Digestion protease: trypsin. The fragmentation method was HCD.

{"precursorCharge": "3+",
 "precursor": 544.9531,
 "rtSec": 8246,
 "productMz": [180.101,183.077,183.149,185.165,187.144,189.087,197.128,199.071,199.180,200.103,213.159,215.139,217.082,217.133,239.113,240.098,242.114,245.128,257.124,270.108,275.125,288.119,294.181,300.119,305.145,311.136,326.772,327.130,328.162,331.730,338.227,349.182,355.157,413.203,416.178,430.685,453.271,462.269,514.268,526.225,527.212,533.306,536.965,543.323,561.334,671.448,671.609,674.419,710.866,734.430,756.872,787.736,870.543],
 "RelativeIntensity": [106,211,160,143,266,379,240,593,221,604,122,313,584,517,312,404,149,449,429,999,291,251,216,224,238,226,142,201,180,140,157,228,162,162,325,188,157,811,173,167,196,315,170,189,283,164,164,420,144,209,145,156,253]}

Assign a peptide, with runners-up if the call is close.
HHPDFEPVLVLSSR
How sure: 99%
Alternatives: none in contention

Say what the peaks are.
b2 (275.125); y3 (349.182); b7^2 (430.685); y4 (462.269); y5-H2O (543.323); y5 (561.334); y6 (674.419); y8 (870.543)

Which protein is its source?
Sepiapterin reductase (CT0609, Q8KES3), residues 28 to 41.

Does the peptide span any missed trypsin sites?
None.

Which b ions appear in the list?
b2 and b7.